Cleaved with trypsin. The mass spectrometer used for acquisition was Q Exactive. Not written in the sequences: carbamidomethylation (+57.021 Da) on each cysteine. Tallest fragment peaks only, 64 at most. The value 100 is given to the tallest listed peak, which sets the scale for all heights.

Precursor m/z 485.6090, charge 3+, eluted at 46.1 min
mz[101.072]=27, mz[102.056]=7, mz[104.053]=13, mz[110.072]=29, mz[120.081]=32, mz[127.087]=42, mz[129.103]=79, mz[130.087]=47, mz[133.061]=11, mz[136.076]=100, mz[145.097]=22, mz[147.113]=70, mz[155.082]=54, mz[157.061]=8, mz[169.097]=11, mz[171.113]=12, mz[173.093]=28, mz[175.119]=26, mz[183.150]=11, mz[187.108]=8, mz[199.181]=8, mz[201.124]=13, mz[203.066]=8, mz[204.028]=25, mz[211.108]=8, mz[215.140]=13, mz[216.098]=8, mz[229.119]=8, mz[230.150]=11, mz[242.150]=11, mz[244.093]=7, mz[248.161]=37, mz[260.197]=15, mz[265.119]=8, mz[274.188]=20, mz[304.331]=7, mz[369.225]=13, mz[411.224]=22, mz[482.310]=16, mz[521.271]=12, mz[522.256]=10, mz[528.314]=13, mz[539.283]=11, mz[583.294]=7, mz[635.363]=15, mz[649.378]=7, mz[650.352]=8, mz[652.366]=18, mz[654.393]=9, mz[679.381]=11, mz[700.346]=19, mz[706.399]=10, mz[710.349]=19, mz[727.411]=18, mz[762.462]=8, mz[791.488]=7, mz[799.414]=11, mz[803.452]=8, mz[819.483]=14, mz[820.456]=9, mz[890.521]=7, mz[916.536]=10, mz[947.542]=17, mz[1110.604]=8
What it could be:
1. PGPIRNPAIQYTK [99%]
Elemental formula: C66H107N19O18
Calculated monoisotopic mass: 1453.8041 Da
Precursor mass error: +0.7 ppm
Intensity explained: 53%
Bonds covered: 8 of 12
Neutral mass: 1453.805 Da
Order not fixed by the main ion series: P3-N6, P7-A8
Ions assigned: 101.07 [Imm-Q] | 127.09 [a2] | 129.10 [y1-H2O] | 130.09 [y1-NH3] | 136.08 [Imm-Y] | 147.11 [y1] | 155.08 [b2] | 169.10 [PA internal] | 230.15 [y2-H2O] | 242.15 [IQ internal] | 248.16 [y2] | 265.12 [YT internal] | 411.22 [y3] | 521.27 [y4-H2O] | 522.26 [y4-NH3] | 539.28 [y4] | 635.36 [b6] | 649.38 [PIRNPA internal] | 652.37 [y5] | 679.38 [y12(2+)] | 803.45 [b8] | 820.46 [y7] | 916.54 [b9]